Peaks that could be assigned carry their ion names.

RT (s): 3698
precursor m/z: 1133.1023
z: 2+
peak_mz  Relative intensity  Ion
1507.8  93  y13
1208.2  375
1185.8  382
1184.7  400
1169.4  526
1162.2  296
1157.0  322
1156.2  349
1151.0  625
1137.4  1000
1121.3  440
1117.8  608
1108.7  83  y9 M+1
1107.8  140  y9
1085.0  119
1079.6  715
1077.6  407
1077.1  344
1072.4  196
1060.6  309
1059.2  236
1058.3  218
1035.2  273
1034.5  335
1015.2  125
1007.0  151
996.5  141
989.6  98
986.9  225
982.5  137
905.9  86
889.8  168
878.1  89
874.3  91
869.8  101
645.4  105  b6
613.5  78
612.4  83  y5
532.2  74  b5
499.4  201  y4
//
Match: DMDVALIDLGDPWIVIPQVR
How sure: very likely, 90%
Calculated monoisotopic mass: 2264.1875 Da
Cleavages seen: 6 of 19
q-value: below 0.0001
From protein: tRNA methyltransferase complex GCD14 subunit (Nmar_0690, A9A497)
Order not fixed by the main ion series: D1-A5, D8-D11, P12-V15, P17-R20

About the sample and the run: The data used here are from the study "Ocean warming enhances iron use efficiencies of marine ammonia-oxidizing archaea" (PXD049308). Sample organism: Nitrosopumilus maritimus SCM1. Conditions of this sample: strain: SCM1; material: whole cells; medium: trace metal clean medium with 1 mM ammonia. The proteins underwent trypsin digestion. The instrument in this experiment was Orbitrap Fusion. Fragment tolerance: 0.5 m/z.